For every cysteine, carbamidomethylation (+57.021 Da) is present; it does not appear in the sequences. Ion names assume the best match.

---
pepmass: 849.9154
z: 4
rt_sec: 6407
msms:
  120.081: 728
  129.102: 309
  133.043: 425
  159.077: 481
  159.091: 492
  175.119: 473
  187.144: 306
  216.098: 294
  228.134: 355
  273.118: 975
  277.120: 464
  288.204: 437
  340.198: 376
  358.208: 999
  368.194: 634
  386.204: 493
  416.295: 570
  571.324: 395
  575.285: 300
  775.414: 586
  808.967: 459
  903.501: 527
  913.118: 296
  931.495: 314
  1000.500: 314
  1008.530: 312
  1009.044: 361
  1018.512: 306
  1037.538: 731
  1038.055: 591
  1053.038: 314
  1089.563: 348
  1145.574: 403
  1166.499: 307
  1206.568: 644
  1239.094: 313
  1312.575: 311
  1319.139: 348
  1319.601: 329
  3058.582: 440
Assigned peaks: {"Imm-F": 120.081, "y1-H2O": 129.102, "Imm-C(cam)": 133.043, "b2": 159.077, "Imm-W": 159.091, "b3": 216.098, "int. GGI": 228.134, "b4": 273.118, "a5": 358.208, "b5-H2O": 368.194, "b5": 386.204, "y3": 416.295, "y7": 903.501, "y18 2+": 931.495, "y21 2+": 1053.038, "y23 2+": 1145.574}
Top candidate: GTGGIFEVCWNAAGDKVGASASDGSVCVLDLRK
Match confidence: good, 90%
Other possibilities: nothing close
Mods: only the fixed ones
Formula: C144H230N42O49S2
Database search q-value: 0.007
From protein: F-box-like/WD repeat-containing protein TBL1XR1 (Tbl1xr1, Q8BHJ5)
Protein positions: 482-514
Species: Mus musculus

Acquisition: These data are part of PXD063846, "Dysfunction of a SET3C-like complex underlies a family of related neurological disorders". The biological material was derived from Mus musculus. Recorded for this sample: strain: Flp-In T-REx 293; material: cells; genotype: TBLR1 knockout; treatment: bait: wild-type TBLR1-mCherry. Proteins were subjected to digestion with trypsin. Fragmentation type: HCD.